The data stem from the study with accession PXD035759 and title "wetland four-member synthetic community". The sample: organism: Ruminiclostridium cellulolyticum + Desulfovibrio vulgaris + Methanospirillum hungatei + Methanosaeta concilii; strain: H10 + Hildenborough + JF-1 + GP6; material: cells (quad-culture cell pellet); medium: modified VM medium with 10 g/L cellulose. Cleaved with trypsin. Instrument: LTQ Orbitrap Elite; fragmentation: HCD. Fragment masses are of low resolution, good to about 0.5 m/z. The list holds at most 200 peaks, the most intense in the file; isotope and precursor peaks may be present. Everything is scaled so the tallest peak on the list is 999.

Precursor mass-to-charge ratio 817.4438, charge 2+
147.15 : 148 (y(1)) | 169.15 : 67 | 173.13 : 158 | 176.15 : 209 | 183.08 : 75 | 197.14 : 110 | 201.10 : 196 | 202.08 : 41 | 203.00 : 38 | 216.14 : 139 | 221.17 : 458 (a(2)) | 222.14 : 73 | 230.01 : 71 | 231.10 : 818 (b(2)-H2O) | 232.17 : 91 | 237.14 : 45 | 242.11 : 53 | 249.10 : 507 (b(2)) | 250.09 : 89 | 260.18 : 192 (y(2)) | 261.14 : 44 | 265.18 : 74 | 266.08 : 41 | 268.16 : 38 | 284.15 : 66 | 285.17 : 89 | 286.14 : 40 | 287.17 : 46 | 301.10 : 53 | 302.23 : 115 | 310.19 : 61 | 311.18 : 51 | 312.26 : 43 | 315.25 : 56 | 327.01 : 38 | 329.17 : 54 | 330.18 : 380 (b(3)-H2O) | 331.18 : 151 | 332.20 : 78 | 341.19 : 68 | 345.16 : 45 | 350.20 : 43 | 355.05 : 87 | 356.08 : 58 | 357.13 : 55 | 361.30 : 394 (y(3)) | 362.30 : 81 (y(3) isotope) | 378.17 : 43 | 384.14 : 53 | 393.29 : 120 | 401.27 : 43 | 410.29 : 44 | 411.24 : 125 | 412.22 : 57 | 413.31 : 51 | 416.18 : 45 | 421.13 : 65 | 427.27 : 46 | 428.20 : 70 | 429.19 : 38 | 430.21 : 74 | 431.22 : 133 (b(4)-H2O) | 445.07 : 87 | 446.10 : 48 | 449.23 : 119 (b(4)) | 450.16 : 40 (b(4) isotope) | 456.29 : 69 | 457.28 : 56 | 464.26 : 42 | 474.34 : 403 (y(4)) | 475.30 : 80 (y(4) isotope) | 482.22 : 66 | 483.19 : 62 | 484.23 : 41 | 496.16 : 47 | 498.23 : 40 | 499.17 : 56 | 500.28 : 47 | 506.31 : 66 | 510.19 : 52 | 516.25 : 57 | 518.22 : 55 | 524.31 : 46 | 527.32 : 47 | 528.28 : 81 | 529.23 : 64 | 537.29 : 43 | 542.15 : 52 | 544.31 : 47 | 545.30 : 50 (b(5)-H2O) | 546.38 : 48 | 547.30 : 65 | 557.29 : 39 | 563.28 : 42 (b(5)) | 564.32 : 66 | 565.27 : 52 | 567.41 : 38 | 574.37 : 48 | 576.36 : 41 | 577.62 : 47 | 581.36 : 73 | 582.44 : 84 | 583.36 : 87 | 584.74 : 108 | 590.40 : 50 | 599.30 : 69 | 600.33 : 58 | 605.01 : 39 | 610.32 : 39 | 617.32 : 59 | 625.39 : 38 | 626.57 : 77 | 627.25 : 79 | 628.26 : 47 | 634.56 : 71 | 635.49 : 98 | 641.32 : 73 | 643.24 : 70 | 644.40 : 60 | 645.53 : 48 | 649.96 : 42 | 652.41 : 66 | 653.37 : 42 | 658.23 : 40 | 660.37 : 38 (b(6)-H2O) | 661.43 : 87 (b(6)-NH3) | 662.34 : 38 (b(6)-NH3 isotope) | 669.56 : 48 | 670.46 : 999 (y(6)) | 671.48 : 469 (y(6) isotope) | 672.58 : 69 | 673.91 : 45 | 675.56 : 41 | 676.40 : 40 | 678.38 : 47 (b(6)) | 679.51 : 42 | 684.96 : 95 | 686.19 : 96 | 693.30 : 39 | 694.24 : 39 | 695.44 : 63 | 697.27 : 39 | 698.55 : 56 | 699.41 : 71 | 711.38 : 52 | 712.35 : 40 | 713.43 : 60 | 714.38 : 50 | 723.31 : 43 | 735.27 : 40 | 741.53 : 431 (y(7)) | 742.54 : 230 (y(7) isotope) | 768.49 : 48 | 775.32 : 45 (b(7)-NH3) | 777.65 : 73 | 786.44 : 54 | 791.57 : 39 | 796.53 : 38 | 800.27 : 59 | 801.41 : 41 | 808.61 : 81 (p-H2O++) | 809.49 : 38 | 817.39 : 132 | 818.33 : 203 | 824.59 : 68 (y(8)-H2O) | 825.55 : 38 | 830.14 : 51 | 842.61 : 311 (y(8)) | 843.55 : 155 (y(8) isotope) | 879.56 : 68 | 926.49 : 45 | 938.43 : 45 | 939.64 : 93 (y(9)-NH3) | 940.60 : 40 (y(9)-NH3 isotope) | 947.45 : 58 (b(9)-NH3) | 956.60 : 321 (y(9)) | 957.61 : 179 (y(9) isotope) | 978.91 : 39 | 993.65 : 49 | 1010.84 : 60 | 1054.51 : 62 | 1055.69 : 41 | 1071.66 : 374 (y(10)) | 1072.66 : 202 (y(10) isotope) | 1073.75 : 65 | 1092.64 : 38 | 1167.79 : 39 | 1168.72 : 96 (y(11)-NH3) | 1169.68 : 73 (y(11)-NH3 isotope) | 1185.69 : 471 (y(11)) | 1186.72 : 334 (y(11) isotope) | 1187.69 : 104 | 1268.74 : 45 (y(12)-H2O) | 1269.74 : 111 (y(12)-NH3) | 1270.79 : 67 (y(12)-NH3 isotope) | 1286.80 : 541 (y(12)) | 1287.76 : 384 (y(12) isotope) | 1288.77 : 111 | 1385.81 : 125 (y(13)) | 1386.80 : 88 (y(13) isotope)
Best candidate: FTVTNDNTAPVLTLK
Match probability: 0.99
Close rivals: none
Mods: none
Molecular formula: C73H120N18O24
Calculated monoisotopic mass: 1632.8723 Da
Organism: Ruminiclostridium cellulolyticum
Neutral mass: 1632.873 Da
Peptide ends: one end was not made by the enzyme